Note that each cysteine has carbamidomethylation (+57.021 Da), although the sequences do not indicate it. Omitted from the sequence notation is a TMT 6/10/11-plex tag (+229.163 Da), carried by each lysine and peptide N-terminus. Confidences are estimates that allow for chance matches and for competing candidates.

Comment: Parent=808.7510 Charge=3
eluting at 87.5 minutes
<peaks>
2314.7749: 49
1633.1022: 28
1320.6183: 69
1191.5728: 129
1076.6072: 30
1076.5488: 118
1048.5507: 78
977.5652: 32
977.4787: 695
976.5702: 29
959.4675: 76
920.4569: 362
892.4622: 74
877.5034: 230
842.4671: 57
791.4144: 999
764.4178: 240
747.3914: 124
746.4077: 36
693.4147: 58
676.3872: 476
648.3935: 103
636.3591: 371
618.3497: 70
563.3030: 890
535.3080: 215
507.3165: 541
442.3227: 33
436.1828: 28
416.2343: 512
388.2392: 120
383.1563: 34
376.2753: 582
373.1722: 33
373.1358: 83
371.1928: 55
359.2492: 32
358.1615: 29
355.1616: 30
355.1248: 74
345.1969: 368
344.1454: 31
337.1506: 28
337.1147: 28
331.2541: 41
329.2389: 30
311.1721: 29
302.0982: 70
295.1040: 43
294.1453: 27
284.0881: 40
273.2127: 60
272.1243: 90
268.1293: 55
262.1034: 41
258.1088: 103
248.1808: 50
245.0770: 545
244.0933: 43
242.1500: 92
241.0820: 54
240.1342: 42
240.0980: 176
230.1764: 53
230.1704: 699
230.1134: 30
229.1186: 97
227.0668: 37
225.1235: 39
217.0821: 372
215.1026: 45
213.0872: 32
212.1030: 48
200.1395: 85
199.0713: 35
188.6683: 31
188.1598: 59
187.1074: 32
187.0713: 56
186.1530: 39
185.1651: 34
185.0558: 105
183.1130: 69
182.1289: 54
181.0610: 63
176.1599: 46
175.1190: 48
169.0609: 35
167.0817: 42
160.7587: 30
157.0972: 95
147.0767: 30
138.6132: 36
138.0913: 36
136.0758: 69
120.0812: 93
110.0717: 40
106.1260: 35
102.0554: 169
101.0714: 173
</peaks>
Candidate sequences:
1) DAFLDEGVDEQVLQEMK [firm, 99%]
Modifications: only the fixed ones
Calculated monoisotopic mass: 2423.2296 Da
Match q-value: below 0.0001
Stretches of unproven order: none
Peak assignments:
ion	m/z
Imm-Q	101.07
Imm-E	102.06
Imm-F	120.08
GV internal	157.10
EG-H2O internal	169.06
EG internal	187.07
VD-CO internal	187.11
VD internal	215.10
DE-CO internal	217.08
DE-H2O internal	227.07
LD internal	229.12
EQ-CO internal	230.11
cleaved tag	230.17
EQ-H2O internal	240.10
LQ internal	242.15
DE internal	245.08
EQ internal	258.11
GVD internal	272.12
DEG-H2O internal	284.09
DEG internal	302.10
VDE internal	344.15
b1+	345.20
DEQ-H2O internal	355.12
LDE internal	358.16
y1-NH3+	359.25
LQE internal	371.19
DEQ internal	373.14
y1+	376.28
a2+	388.24
b2+	416.23
y2+	507.32
a3+	535.31
b3+	563.30
y3-H2O+	618.35
y3+	636.36
a4+	648.39
b4+	676.39
y4-H2O+	746.41
y4-NH3+	747.39
y4+	764.42
b5+	791.41
y5+	877.50
a6+	892.46
b6+	920.46
b7-H2O+	959.47
y6+	976.57
b7+	977.48
y6+ iso1	977.57
a8+	1048.55
b8+	1076.55
b9+	1191.57
b10+	1320.62

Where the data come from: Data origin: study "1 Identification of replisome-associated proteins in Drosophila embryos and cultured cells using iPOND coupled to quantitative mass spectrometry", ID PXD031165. Organism(s): Drosophila melanogaster. Sample conditions: material: whole embryos; time: 3-5 h after egg laying (post-MZT); extract: iPOND streptavidin pull-down of EdU-labelled nascent chromatin; multiplexed conditions: EdU pulse and thymidine chase replicates. Protein digestion was performed with trypsin. Frag. method: HCD.